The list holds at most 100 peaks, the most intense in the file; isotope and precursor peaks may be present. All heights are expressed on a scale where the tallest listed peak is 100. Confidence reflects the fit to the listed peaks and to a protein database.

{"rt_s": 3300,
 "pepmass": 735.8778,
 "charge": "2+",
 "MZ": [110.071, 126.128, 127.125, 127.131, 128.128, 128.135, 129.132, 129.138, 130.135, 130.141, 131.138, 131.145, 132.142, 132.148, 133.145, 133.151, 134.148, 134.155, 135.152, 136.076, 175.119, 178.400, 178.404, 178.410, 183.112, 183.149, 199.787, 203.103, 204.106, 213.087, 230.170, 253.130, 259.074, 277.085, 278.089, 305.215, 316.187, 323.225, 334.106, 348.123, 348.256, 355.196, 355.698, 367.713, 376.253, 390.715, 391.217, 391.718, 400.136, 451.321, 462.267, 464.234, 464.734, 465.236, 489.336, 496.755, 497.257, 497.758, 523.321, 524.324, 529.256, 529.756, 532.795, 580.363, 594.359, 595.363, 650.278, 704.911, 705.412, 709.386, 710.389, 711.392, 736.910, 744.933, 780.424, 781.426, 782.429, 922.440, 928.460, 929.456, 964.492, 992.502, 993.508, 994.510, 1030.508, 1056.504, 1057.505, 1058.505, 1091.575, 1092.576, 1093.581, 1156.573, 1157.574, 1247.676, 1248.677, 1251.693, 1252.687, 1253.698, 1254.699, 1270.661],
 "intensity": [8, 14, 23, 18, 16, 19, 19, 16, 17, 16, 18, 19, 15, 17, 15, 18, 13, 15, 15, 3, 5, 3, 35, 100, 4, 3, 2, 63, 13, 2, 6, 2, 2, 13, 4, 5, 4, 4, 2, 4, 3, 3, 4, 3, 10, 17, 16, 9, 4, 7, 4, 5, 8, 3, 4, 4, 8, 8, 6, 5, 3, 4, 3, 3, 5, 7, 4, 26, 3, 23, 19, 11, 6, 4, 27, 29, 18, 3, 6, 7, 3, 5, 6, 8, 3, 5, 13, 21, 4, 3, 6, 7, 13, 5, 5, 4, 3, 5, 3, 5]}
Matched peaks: y2 203.103, y3 316.187, b1 376.253, b2 523.321, b3 594.359, b4 709.386, b5 780.424, b7 1056.504, b7-CH4SO 992.502, b8-CH4SO 1091.575, a1 348.256, internal DAM(+15.99) 334.106, internal AM(+15.99)E 348.123, tag ion 305.215, reporter ion 126.128, reporter ion 127.125, reporter ion 127.131, reporter ion 128.128, reporter ion 128.135, reporter ion 129.132, reporter ion 129.138, reporter ion 130.135, reporter ion 130.141, reporter ion 131.138, reporter ion 131.145, reporter ion 132.142, reporter ion 132.148, reporter ion 133.145, reporter ion 133.151, reporter ion 134.148, reporter ion 134.155, reporter ion 135.152, y2 iso1 204.106, b4 iso1 710.389, b4 iso2 711.392, b7-CH4SO iso1 993.508, b8-CH4SO iso1 1092.576
Call: (+304.21)-AFADAM(+15.99)EVIPS
Match probability: 99%
Close rivals: none in contention
Modified residues: a TMTpro tag on the N-terminus and oxidation on M6
Calculated monoisotopic mass: 1469.7397 Da
Intensity explained: 49%
Cleavages seen: 8 of 10
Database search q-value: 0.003
Protein: T-complex protein 1 subunit delta (CCT4, P50991)
Residues: 453-463
Termini: one end was not made by the enzyme
Stretches of unproven order: M6-E7, P10-S11

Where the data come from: Sample origin: Homo sapiens. Conditions of this sample: strain: HCT116; material: cell lysate; extract: soluble fraction after 48-58 °C heat gradient; multiplexed treatments: water control, O-acetyl-ADP-ribose, ADP-ribose, nicotinamide, NAD, AMP (1 mM each). Protein digestion was performed with trypsin. Spectra were recorded on Orbitrap Fusion Lumos using HCD fragmentation.